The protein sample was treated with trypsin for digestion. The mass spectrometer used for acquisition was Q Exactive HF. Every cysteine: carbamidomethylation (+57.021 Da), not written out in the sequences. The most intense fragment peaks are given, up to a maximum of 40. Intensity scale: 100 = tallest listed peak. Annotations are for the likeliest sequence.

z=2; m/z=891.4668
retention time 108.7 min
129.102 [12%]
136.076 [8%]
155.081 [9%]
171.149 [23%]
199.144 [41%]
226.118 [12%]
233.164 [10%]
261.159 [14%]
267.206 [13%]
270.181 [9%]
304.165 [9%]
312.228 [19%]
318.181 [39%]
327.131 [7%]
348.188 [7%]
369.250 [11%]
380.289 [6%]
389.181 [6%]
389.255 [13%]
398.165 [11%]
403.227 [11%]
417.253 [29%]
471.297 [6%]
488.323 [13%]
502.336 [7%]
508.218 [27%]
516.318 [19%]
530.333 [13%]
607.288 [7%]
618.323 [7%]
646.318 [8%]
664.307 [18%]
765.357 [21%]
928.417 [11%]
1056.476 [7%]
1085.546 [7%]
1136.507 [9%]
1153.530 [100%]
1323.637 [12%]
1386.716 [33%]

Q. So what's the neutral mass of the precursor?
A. Take the m/z, subtract 1.00728, multiply what remains by 2, and you get 1780.919 Da.

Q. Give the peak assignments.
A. 261.16 [y2 +NK]; 348.19 [y3 +S]; 508.22 [y4 +C]; 607.29 [y5 +V]; 664.31 [y6 +G]; 765.36 [y7 +T]; 928.42 [y8 +Y]; 1056.48 [y10 +GA]; 1153.53 [y11 +P]; 1323.64 [y13 +GL]; 199.14 [b2 +VV]; 312.23 [b3 +I]; 516.32 [b5 +FG]; 129.10 [y1-H2O]; 1136.51 [y11-NH3]; 171.15 [a2]; 488.32 [a5]; 155.08 [int PG]; 226.12 [int PGA]; 318.18 [int IFG]; 389.18 [int PGAY]; 417.25 [int VIFG]; 136.08 [imm(Y)]

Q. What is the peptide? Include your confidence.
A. VVIFGLPGAYTGVCSNK
Match confidence: 99%

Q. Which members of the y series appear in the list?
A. y2, y3, y4, y5, y6, y7, y8, y10, y11 and y13.

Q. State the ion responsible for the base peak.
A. The peak at m/z 1153.530 belongs to y11, i.e. the last 11 residues (PGAYTGVCSNK), charge 1+.